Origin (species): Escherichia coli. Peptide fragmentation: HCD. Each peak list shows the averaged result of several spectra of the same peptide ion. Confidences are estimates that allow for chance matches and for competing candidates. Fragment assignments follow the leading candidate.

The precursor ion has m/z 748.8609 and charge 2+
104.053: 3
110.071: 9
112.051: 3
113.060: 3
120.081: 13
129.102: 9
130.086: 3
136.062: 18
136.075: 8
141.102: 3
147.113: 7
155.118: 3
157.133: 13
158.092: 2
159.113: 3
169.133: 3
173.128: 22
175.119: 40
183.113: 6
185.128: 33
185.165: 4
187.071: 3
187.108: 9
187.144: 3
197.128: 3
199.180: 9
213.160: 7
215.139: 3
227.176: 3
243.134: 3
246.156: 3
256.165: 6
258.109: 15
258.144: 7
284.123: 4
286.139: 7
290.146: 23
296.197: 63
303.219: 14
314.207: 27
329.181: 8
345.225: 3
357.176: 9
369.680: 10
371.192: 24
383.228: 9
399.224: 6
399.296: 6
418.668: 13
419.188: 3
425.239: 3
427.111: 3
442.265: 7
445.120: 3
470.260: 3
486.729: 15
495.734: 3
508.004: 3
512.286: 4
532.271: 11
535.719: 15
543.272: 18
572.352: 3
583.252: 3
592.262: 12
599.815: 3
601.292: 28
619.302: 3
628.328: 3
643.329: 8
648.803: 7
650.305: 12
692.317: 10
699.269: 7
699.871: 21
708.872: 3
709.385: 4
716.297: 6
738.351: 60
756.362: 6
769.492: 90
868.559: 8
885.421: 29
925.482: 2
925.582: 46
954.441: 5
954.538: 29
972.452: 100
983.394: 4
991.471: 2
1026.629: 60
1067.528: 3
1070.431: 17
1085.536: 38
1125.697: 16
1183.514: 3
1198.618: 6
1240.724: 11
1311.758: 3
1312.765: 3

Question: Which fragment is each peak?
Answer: imm(H) = 110.07, imm(F) = 120.08, y1-NH3 = 158.09, a2 = 173.13, y1 = 175.12, b2-H2O = 183.11, int(II-CO) = 199.18, int(LE-CO) = 215.14, int(II) = 227.18, int(LE) = 243.13, y2 = 290.15, b3-H2O = 296.20, b3 = 314.21, y6-H3PO4²⁺ = 369.68, y6²⁺ = 418.67, y3 = 419.19, y8-H3PO4²⁺ = 486.73, y4 = 532.27, y8²⁺ = 535.72, y9-H3PO4²⁺ = 543.27, y9-H2O²⁺ = 583.25, y9²⁺ = 592.26, y10-H3PO4²⁺ = 599.82, y5-H3PO4 = 601.29, y11-H3PO4²⁺ = 643.33, y10²⁺ = 648.80, y11²⁺ = 692.32, y5 = 699.27, parent-H3PO4²⁺ = 699.87, y6-H3PO4 = 738.35, y7-H3PO4 = 885.42, y8-H3PO4 = 972.45, y7 = 983.39, y8 = 1070.43, y9-H3PO4 = 1085.54, y9 = 1183.51, y10-H3PO4 = 1198.62

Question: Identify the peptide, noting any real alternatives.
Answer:
#1 LSIISFHS[Phospho]LEDR	almost certain, 99%

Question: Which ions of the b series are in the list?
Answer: b3.

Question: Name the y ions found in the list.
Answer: y1, y2, y3, y4, y5, y6, y7, y8, y9, y10 and y11.

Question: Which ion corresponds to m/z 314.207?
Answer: mz=314.207; ion=b3; description=the first 3 residues (LSI), charge 1+

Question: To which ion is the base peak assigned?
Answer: At m/z 972.452: y8-H3PO4, corresponding to the last 8 residues (SFHSLEDR), charge 1+ after loss of phosphoric acid.